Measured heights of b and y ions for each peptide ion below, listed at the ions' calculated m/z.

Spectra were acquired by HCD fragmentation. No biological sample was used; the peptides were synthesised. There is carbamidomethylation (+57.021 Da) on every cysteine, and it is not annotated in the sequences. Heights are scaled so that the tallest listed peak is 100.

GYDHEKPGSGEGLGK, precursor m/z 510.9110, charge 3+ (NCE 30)
147.113 37 y1
204.134 58 y2
221.092 30 b2
317.218 5 y3
336.119 16 b3
365.661 7 b6 2+
374.240 22 y4
401.209 100 y9 2+
414.188 16 b7 2+
442.698 9 b8 2+
465.256 11 y10 2+
473.178 20 b4
486.215 12 b9 2+
514.725 5 b10 2+
529.777 14 y11 2+
560.304 20 y6
579.247 15 b11 2+
598.307 75 y12 2+
602.221 34 b5
607.757 38 b12 2+
647.336 29 y7
655.820 88 y13 2+
664.299 25 b13 2+
692.810 21 b14 2+
704.357 33 y8
730.315 26 b6
801.410 53 y9
929.505 8 y10
1058.548 5 y11
1214.507 3 b12

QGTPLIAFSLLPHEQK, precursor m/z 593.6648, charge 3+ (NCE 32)
147.113 18 y1
186.087 9 b2
271.140 3 y4 2+
275.171 5 y2
287.135 10 b3
319.666 25 y5 2+
376.208 4 y6 2+
404.214 8 y3
476.267 5 y8 2+
497.272 5 b5
541.273 12 y4
549.801 7 y9 2+
585.319 15 y10 2+
610.356 7 b6
638.326 100 y5
641.861 8 y11 2+
681.393 5 b7
746.930 9 y13 2+
751.410 25 y6
864.494 13 y7
915.493 3 b9
951.526 25 y8
1098.594 17 y9
1169.631 15 y10
1282.715 3 y11

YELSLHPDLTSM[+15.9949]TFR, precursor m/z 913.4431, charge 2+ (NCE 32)
175.119 7 y1
293.113 39 b2
322.187 4 y2
406.197 15 b3
493.229 15 b4
542.261 4 y9 2+
606.313 4 b5
610.790 15 y10 2+
710.848 5 y12 2+
743.372 34 b6
758.350 4 y6
767.390 9 y13 2+
871.434 12 y7
955.452 5 b8
986.461 5 y8
1083.514 100 y9
1220.573 20 y10
1333.657 5 y11
1420.689 9 y12

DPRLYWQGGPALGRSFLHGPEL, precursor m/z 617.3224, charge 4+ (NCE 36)
132.102 18 y1
213.087 3 b2
358.197 39 y3
369.188 6 b3
415.219 36 y4
416.211 23 b6 2+
465.258 14 y13 3+
480.240 6 b7 2+
482.272 19 b4
528.285 4 y9 2+
552.278 27 y5
552.286 27 b15 3+
556.796 11 y10 2+
613.338 10 y11 2+
645.336 62 b5
648.857 15 y12 2+
697.383 42 y13 2+
725.894 21 y14 2+
736.048 10 b20 3+
754.404 100 y15 2+
818.434 21 y16 2+
831.415 17 b6
911.473 7 y17 2+
1112.585 10 y10
1225.669 4 y11

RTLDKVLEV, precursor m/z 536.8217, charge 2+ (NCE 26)
118.086 4 y1
247.129 21 y2
258.156 1 b2
357.219 13 b6 2+
360.213 18 y3
371.240 5 b3
408.247 4 y7 2+
413.761 42 b7 2+
459.281 1 y4
478.282 100 b8 2+
486.267 28 b4
587.376 8 y5
614.362 26 b5
713.430 60 b6
826.515 59 b7
955.557 4 b8

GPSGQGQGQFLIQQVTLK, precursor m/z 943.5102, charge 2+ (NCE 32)
147.113 42 y1
155.081 24 b2
242.114 22 b3
260.197 30 y2
299.135 14 b4
361.245 100 y3
427.194 37 b5
460.313 45 y4
484.215 12 b6
588.372 44 y5
612.274 21 b7
669.295 8 b8
716.430 93 y6
797.354 17 b9
822.957 5 y15 2+
829.514 67 y7
914.999 9 y17 2+
942.598 54 y8
1057.506 25 b11
1089.667 56 y9
1170.590 31 b12
1217.725 15 y10
1274.747 80 y11
1298.649 14 b13
1402.805 15 y12
1426.707 7 b14
1459.827 55 y13
1644.907 5 y15
1731.939 11 y16

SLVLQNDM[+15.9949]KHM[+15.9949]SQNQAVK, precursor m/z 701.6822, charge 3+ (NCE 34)
147.113 18 y1
201.123 100 b2
246.181 7 y2
300.192 40 b3
317.218 8 y3
413.276 4 b4
445.277 3 y4
529.756 4 y9 2+
559.320 3 y5
593.803 3 y10 2+
667.321 4 y11 2+
724.835 4 y12 2+
772.863 5 b13 2+
774.410 14 y7
781.856 15 y13 2+
829.885 5 b14 2+
845.885 4 y14 2+
902.427 17 y15 2+
921.446 6 y8
929.433 8 b16 2+
951.962 6 y16 2+
1058.505 9 y9
1186.600 3 y10

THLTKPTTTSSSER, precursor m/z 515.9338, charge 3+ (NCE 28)
175.119 4 y1
239.114 60 b2
291.174 1 b5 2+
339.700 4 b6 2+
352.198 15 b3
384.180 2 y7 2+
390.224 6 b7 2+
391.194 4 y3
440.748 4 b8 2+
453.246 3 b4
478.226 10 y4
483.230 13 y9 2+
491.272 4 b9 2+
534.788 2 b10 2+
547.278 12 y10 2+
565.258 21 y5
581.341 2 b5
597.802 17 y11 2+
654.344 100 y12 2+
666.305 18 y6
767.353 13 y7
868.401 5 y8
965.453 27 y9

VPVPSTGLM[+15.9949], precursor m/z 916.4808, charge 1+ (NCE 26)
166.053 2 y1
197.128 2 b2
279.137 1 y2
296.197 2 b3
336.159 1 y3
393.250 2 b4
437.206 5 y4
480.282 3 b5
524.238 1 y5
581.329 5 b6
621.291 100 y6
638.351 3 b7
720.360 6 y7
751.435 15 b8
817.412 7 y8

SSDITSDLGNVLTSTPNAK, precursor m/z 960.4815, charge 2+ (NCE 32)
147.113 4 y1
175.071 4 b2
218.150 7 y2
290.098 63 b3
332.193 3 y3
403.182 15 b4
429.246 100 y4
504.230 14 b5
530.293 23 y5
591.262 3 b6
617.325 31 y6
706.289 10 b7
718.373 41 y7
819.373 4 b8
831.457 41 y8
876.395 2 b9
930.525 13 y9
990.437 2 b10
1044.568 12 y10
1089.506 7 b11
1101.590 45 y11
1214.674 16 y12
1329.701 11 y13
1416.733 20 y14
1517.781 22 y15

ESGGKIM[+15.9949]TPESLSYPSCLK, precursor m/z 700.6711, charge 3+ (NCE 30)
147.113 13 y1
217.082 16 b2
302.660 5 y5 2+
420.228 6 y3
459.220 6 b5
507.260 6 y4
604.312 100 y5
640.813 6 y11 2+
691.337 5 y12 2+
719.339 7 b7
767.376 25 y6
820.387 17 b8
854.408 62 y7
942.466 6 y17 2+
967.492 10 y8
1054.524 24 y9
1183.566 5 y10
1280.619 9 y11